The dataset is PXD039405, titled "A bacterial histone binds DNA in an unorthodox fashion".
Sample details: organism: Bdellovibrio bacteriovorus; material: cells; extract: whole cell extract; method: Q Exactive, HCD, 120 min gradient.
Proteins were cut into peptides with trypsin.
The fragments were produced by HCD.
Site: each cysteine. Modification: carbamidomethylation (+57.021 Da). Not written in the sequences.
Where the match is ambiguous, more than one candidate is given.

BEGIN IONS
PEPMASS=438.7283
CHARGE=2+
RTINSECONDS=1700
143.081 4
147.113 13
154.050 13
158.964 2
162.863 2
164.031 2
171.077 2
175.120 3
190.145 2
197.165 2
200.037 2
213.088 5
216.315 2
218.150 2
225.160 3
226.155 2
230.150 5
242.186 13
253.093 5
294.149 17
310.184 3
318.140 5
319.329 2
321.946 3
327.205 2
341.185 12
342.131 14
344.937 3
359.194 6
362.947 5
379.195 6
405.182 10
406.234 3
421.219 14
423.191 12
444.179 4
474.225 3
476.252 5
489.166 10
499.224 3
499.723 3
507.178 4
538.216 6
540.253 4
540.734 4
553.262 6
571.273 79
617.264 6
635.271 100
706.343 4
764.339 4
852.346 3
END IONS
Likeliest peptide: LKPDEM[Oxidation]K 0.99
Modifications: oxidation on M6
Calculated monoisotopic mass: 875.4423 Da
Error: -0.2 ppm
Matched intensity: 71%
Backbone bonds with an ion: 5 of 6
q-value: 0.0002
Precursor neutral mass: 875.442 Da
Peaks accounted for: y1+ at 147.113; y2+ at 294.149; y3+ at 423.191; y4+ at 538.216; y5+ at 635.271; y5++ at 318.140; b2+ at 242.186; y2-CH4SO+ at 230.150; y3-CH4SO+ at 359.194; y3-H2O+ at 405.182; y5-CH4SO+ at 571.273; y5-H2O+ at 617.264; b2-NH3+ at 225.160; int(PD) at 213.088; int(KP) at 226.155; int(KPD) at 341.185; int(PDE) at 342.131; int(PDEM[Oxidation]) at 489.166